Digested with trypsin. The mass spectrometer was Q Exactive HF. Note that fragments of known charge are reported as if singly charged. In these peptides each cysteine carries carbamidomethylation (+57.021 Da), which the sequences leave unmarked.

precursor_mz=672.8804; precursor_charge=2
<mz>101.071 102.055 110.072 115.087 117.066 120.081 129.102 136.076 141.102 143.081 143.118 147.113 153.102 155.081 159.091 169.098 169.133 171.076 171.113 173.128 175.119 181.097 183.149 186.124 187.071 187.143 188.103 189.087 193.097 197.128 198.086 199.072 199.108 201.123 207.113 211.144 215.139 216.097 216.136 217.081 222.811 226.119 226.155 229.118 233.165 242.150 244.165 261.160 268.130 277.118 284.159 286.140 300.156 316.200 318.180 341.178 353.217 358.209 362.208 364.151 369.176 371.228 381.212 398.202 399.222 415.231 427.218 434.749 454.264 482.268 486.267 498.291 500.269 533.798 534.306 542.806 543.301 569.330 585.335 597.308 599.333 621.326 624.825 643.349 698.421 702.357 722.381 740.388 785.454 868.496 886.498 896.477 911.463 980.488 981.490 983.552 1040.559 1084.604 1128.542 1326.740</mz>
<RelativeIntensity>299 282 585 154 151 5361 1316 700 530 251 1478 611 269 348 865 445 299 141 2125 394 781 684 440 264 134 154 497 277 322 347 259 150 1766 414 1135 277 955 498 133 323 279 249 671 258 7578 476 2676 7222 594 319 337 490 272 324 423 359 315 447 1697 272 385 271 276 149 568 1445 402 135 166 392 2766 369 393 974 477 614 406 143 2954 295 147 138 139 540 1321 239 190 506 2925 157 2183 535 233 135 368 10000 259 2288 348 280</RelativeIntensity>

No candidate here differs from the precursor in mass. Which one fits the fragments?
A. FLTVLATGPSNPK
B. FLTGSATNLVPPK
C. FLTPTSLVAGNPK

Option: C; peptide: FLTPTSLVAGNPK. How many b and y ions match? 9 for A, 7 for B and 14 for C.

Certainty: 0.99
Peak identities:
- y10, 983.552
- a2, 233.165
- b2, 261.160
- imm. F, 120.081
- y6, 585.335
- y8, 785.454
- y5, 486.267
- y2, 244.165
- y11, 1084.604
- y9, 886.498
- VA internal, 171.113
- TP internal, 199.108
- b3, 362.208
- VA-28 internal, 143.118
- y4, 415.231
- y7, 698.421
- y1-18, 129.102
- y11-18(2+), 533.798
- LT internal, 215.139
- TP-18 internal, 181.097
- y2-18, 226.155
- y11(2+), 542.806
- y1, 147.113
- PTS-18 internal, 268.130
- PTSL internal, 399.222
- PTS internal, 286.140
- y3, 358.209
- SL internal, 201.123
- SL-28 internal, 173.128
- PTSLV internal, 498.291
- LT-18 internal, 197.128
- TS internal, 189.087
- TPT internal, 300.156
- SLVA internal, 371.228
- y9-18, 868.496
- LT-28 internal, 187.143
- y4-17, 398.202
- PTSLVA internal, 569.330
- TS-18 internal, 171.076
- y9-18(2+), 434.749